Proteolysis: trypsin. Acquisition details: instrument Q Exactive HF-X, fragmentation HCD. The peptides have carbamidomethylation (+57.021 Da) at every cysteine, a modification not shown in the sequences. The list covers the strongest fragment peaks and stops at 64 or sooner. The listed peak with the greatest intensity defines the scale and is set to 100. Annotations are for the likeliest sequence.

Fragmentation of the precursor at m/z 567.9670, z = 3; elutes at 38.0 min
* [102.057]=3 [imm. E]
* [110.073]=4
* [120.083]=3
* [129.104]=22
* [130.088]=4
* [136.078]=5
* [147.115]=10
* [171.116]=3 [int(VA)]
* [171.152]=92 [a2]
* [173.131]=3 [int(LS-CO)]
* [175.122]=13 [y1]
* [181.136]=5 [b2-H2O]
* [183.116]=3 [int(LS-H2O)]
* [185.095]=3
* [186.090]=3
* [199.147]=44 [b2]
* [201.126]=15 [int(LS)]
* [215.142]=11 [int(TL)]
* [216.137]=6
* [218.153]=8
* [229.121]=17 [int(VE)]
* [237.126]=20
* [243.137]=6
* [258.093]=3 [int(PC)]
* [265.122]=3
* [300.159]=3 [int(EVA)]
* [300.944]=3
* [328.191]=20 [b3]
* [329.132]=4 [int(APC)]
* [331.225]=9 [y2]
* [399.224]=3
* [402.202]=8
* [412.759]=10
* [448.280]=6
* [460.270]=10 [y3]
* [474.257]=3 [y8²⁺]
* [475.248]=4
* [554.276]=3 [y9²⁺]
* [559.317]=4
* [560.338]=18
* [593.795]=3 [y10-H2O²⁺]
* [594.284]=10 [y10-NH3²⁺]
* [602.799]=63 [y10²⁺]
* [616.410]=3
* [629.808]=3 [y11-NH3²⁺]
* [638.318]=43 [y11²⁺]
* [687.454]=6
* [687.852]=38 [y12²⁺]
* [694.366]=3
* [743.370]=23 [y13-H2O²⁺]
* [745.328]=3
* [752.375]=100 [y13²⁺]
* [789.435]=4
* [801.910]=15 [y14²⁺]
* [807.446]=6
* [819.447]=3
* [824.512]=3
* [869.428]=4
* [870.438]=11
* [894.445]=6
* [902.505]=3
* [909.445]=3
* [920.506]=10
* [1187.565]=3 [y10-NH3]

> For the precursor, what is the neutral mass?
It is 1700.879 Da, since (m/z − 1.00728) × 3 gives that value.

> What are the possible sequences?
1) VVEVAPCATLSDERR (99%)

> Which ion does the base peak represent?
The ion at m/z 752.375 is y13²⁺, corresponding to the last 13 residues (EVAPCATLSDERR), charge 2+.

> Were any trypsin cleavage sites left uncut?
The sequence shows 1: after R14.

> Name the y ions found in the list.
y1, y2, y3, y8, y9, y10, y11, y12, y13 and y14.

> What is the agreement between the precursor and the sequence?
The mass error is +16.2 ppm, as the calculated m/z is 567.9578.